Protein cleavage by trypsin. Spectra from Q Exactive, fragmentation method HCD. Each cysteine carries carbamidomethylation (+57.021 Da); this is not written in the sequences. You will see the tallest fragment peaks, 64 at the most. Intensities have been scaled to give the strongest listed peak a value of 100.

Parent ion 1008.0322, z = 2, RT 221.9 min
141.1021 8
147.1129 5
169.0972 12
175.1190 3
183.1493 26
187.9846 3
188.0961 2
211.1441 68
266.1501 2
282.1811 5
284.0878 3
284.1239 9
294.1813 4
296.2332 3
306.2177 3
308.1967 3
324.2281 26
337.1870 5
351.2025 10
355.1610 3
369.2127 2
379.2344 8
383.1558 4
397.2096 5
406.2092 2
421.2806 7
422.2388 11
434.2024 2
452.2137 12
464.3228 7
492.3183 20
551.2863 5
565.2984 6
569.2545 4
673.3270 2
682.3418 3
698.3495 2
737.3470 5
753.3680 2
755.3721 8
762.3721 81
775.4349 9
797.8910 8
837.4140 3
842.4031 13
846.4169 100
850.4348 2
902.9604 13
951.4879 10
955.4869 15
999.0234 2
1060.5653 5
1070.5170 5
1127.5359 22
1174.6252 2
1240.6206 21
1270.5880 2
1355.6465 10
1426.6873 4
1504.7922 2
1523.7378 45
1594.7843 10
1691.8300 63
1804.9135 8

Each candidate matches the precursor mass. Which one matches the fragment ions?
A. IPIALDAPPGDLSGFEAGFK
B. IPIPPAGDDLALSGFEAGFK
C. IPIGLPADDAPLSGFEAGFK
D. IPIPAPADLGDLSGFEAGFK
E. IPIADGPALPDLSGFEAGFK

The answer is D.

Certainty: near certain, 99%
Annotation: {"PA-CO internal": 141.1021, "y1+": 147.1129, "PA internal": 169.0972, "a2+": 183.1493, "b2+": 211.1441, "PAP internal": 266.1501, "IPA internal": 282.1811, "PAD internal": 284.1239, "y2+": 294.1813, "a3+": 296.2332, "b3-H2O+": 306.2177, "PIP internal": 308.1967, "b3+": 324.2281, "PAPA internal": 337.1870, "y3+": 351.2025, "APAD internal": 355.1610, "PIPA internal": 379.2344, "PADL internal": 397.2096, "b4+": 421.2806, "y4+": 422.2388, "PAPAD internal": 452.2137, "a5+": 464.3228, "b5+": 492.3183, "y5+": 551.2863, "PAPADL internal": 565.2984, "PADLGD internal": 569.2545, "y6+": 698.3495, "y15-H2O++": 753.3680, "y7+": 755.3721, "y15++": 762.3721, "b8+": 775.4349, "y16++": 797.8910, "y17-H2O++": 837.4140, "y8+": 842.4031, "y17++": 846.4169, "y18++": 902.9604, "y19++": 951.4879, "y9+": 955.4869, "prec-H2O++": 999.0234, "b11+": 1060.5653, "y10+": 1070.5170, "y11+": 1127.5359, "y12+": 1240.6206, "y13+": 1355.6465, "y14+": 1426.6873, "y15+": 1523.7378, "y16+": 1594.7843, "y17+": 1691.8300, "y18+": 1804.9135}